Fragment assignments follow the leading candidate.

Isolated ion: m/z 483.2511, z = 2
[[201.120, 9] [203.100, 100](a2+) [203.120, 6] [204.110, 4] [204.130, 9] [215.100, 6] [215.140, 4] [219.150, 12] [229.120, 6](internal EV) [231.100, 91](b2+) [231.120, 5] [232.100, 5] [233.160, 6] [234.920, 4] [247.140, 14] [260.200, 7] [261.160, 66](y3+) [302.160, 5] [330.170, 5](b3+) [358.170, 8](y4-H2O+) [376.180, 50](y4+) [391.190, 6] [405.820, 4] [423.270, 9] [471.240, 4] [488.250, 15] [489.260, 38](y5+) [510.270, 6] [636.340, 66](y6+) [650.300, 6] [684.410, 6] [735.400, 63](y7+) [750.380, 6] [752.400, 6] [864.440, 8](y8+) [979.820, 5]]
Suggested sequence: TEVFLDGGK
Conf.: 0.99
PTMs: none | Molecular formula: C43H68N10O15 | Theoretical neutral mass: 964.4866 Da | Source protein: Microsomal triglyceride transfer protein large subunit (Mttp, D4A1W8) | Location: 40-48 | Measured neutral mass: 964.488 Da | Residues the ladder does not order: G7-K9

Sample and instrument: organism=Rattus norvegicus. Protein digestion was performed with trypsin. What were the spectra measured on? Q Exactive HF-X.